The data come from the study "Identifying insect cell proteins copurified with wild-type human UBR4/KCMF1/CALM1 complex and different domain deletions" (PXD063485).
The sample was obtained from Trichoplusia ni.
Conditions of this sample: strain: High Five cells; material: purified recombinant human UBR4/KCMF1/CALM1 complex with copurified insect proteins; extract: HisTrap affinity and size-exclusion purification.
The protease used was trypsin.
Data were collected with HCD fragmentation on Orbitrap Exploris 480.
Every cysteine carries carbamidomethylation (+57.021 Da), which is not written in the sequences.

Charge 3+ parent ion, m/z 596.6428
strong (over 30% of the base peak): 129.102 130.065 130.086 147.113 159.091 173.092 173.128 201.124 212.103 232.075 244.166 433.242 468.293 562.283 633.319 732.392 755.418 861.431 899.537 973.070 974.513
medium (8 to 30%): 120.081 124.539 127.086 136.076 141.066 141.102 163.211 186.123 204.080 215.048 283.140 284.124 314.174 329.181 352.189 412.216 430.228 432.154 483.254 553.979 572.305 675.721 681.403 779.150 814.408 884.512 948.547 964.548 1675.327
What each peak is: 147.113 (y_1 +K); 433.242 (y_4 +NTA); 562.283 (y_5 +E); 633.319 (y_6 +A); 732.392 (y_7 +V); 861.431 (y_8 +E); 974.513 (y_9 +L); 201.124 (b_2 +SL); 329.181 (b_3 +Q); 430.228 (b_4 +T); 572.305 (b_6 +AA); 814.408 (b_8 +NQ); 129.102 (y_1-H2O); 130.086 (y_1-NH3); 412.216 (b_4-H2O); 483.254 (b_5-H2O); 173.128 (a_2)
Peptide matches:
1) SLQTAANQLEVAENTAK [99%]
Modifications: none; Formula: C74H126N22O29; Calculated monoisotopic mass: 1786.9061 Da; Precursor error: +0.3 ppm; Explained intensity: 45%; Bond coverage: 11 of 16; Neutral mass: 1786.907 Da; Order not shown by the fragments: S1-L2, N7-Q8, N14-A16